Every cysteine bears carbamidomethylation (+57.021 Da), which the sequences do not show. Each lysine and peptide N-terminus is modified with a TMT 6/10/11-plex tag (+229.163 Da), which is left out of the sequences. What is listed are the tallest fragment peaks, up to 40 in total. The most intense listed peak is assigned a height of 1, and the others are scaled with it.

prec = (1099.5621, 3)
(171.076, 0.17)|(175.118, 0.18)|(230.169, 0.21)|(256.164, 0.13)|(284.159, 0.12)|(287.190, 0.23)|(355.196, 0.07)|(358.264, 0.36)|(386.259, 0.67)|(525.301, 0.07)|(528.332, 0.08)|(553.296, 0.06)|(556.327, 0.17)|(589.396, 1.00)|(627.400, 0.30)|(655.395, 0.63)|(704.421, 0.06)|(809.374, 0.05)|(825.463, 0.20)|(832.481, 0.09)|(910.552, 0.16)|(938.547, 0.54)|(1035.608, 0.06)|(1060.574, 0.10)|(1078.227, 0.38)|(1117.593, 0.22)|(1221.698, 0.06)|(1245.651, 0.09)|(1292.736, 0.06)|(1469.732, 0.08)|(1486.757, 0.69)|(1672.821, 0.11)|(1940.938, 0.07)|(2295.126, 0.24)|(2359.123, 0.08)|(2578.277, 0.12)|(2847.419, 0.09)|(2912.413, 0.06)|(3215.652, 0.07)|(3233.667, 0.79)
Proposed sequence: GVP(+15.99)GVP(+15.99)GIP(+15.99)GLAGM(+15.99)QGEP(+15.99)GAQGPMGADGKR (more likely than not, 75%) or none of these (less likely, 25%)
Peaks accounted for:
(171.076, 0.17) = int P(+15.99)G|(175.118, 0.18) = y1|(230.169, 0.21) = whole tag|(256.164, 0.13) = ?|(284.159, 0.12) = int P(+15.99)GI|(287.190, 0.23) = b1|(355.196, 0.07) = int P(+15.99)GLA|(358.264, 0.36) = a2|(386.259, 0.67) = b2|(525.301, 0.07) = ?|(528.332, 0.08) = a4|(553.296, 0.06) = int P(+15.99)GVP(+15.99)GI|(556.327, 0.17) = b4|(589.396, 1.00) = y3|(627.400, 0.30) = a5|(655.395, 0.63) = b5|(704.421, 0.06) = y4|(809.374, 0.05) = ?|(825.463, 0.20) = b7|(832.481, 0.09) = y6|(910.552, 0.16) = a8|(938.547, 0.54) = b8|(1035.608, 0.06) = ?|(1060.574, 0.10) = y8|(1078.227, 0.38) = parent-CH4SO+++|(1117.593, 0.22) = y9|(1221.698, 0.06) = b11|(1245.651, 0.09) = y10|(1292.736, 0.06) = b12|(1469.732, 0.08) = y13-NH3|(1486.757, 0.69) = y13|(1672.821, 0.11) = y15|(1940.938, 0.07) = y18-CH4SO|(2295.126, 0.24) = y22-CH4SO|(2359.123, 0.08) = y22|(2578.277, 0.12) = y25-CH4SO|(2847.419, 0.09) = y28-CH4SO|(2912.413, 0.06) = ?|(3215.652, 0.07) = ?|(3233.667, 0.79) = ?

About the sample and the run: The sample under study is from Nematostella vectensis. Recorded for this sample: material: decellularized mesoglea (extracellular matrix). The digesting enzyme was trypsin. Acquisition instrument: Q Exactive.